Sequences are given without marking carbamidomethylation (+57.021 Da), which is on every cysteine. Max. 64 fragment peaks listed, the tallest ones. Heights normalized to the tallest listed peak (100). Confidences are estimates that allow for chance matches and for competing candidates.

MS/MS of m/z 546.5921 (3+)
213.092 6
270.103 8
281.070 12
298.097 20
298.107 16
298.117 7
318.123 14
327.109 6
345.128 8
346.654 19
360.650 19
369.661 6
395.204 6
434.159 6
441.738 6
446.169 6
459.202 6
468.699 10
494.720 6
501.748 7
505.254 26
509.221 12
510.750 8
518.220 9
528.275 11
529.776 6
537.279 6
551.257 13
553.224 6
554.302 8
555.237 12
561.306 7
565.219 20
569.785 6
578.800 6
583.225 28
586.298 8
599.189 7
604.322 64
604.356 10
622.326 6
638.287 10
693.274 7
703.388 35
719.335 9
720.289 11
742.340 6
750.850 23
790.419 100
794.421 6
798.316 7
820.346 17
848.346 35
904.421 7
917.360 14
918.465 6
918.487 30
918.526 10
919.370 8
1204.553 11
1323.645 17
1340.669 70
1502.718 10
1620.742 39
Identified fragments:
m/z 505.25: y4
m/z 604.32: y5
m/z 703.39: y6
m/z 790.42: y7
m/z 918.49: y8
m/z 528.28: y9++
m/z 578.80: y10++
m/z 622.33: y11++
m/z 1340.67: y12
m/z 750.85: y13++
m/z 298.10: b2
m/z 583.23: b5
m/z 720.29: b6
m/z 360.65: b6++
m/z 848.35: b7
m/z 1204.55: b11
m/z 318.12: y2-NH3
m/z 569.79: y10-H2O++
m/z 1323.65: y12-NH3
m/z 742.34: y13-NH3++
m/z 565.22: b5-H2O
m/z 917.36: b8-H2O
m/z 509.22: b9-NH3++
m/z 270.10: a2
m/z 555.24: a5
m/z 820.35: a7
m/z 446.17: int(CPST)
m/z 551.26: int(PSTHQ)
m/z 638.29: int(PSTHQS)
First choice: HCPSTHQSVVAVCR (99%)
Modified residues: only the fixed ones | Error: -1.1 ppm | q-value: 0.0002 | Observed mass: 1636.754 Da

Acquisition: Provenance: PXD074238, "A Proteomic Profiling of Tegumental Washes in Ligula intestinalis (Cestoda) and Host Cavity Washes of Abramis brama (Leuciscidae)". Sample conditions: extract: PBS wash with protease inhibitors. Enzyme: trypsin. Acquisition was done on timsTOF Pro.